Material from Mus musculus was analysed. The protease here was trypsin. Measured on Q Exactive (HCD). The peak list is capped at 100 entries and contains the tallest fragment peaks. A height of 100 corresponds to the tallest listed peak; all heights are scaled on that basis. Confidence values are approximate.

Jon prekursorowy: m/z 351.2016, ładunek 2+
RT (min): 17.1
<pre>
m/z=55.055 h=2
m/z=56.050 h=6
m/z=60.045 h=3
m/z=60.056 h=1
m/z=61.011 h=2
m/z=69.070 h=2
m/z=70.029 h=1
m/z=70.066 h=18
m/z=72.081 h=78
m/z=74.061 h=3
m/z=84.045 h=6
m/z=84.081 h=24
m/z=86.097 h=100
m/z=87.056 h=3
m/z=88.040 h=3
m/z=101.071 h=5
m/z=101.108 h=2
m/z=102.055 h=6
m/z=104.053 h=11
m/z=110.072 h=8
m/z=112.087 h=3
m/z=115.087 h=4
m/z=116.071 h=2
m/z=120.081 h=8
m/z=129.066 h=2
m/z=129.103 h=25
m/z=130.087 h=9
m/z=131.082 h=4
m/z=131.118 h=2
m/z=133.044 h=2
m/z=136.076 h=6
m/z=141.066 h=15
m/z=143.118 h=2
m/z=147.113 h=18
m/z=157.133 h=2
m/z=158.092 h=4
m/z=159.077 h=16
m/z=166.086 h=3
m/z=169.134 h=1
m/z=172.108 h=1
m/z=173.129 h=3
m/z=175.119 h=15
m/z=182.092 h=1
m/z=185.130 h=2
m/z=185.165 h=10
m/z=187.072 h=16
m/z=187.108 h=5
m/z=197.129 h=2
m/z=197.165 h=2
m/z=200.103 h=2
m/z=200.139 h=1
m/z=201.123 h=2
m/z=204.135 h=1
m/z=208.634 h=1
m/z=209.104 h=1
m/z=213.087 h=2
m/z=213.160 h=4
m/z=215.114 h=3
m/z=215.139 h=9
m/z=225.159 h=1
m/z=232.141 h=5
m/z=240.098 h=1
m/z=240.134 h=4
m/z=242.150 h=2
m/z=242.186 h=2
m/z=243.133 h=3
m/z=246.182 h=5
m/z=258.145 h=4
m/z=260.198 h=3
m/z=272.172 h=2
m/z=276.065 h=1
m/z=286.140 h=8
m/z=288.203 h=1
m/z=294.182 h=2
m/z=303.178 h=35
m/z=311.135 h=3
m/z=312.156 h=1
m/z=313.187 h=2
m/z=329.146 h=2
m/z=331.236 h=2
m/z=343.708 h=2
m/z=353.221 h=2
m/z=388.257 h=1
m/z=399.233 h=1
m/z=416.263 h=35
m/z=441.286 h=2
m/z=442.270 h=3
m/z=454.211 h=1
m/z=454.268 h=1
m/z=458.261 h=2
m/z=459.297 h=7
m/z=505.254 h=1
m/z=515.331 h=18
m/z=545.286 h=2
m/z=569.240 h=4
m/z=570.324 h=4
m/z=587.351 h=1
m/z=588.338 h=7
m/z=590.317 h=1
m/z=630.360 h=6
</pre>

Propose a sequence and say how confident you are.
* ADVIAGR [very high, 99%]

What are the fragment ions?
72.08 (V immonium), 86.10 (L/I immonium), 88.04 (D immonium), 101.07 (internal-AG-28), 112.09 (R-17 immonium), 129.07 (internal-AG), 157.13 (internal-IA-28), 158.09 (y(1)-17), 159.08 (a(2)), 175.12 (y(1)), 185.13 (internal-IA), 185.17 (internal-VI-28), 187.07 (b(2)), 208.63 (y(4)^2+), 213.16 (internal-VI), 215.11 (y(2)-17), 232.14 (y(2)), 242.15 (internal-IAG), 258.15 (a(3)), 286.14 (b(3)), 303.18 (y(3)), 399.23 (y(4)-17), 416.26 (y(4)), 515.33 (y(5)), 630.36 (y(6))

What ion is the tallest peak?
m/z: 86.097 | Ion: L/I immonium | Description: the immonium ion of leucine or isoleucine

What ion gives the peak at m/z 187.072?
The identity of the m/z 187.072 peak is b(2): the first 2 residues (AD), charge 1+.